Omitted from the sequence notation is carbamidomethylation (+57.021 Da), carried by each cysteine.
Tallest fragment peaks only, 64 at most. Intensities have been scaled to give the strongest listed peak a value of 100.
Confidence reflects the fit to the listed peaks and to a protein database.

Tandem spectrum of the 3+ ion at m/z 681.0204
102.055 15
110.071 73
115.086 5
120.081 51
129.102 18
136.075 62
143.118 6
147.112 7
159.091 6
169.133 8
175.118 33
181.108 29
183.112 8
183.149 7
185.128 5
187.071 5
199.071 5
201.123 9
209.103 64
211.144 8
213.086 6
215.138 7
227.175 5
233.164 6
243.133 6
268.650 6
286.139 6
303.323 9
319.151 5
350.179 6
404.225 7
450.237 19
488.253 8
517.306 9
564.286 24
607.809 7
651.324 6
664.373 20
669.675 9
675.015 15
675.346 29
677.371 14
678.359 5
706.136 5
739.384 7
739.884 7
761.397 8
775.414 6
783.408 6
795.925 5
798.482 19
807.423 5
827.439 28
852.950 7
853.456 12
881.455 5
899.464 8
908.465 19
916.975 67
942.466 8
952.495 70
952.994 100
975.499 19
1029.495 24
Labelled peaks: none
Sequence: no peptide assigned
Neutral mass: 2040.039 Da

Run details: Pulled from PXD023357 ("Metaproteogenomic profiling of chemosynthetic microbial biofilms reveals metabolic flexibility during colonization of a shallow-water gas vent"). Recorded for this sample: organism: microbial mat metagenome (Epsilon- and Gammaproteobacteria); material: filamentous microbial biofilm; setting: shallow-water marine gas vent, about 3 m depth; extract: total protein, Laemmli buffer and urea, in-gel trypsin digest; method: label-free nanoLC-MS/MS, C18, Q Exactive HF, data-dependent acquisition. The protein sample was treated with trypsin for digestion.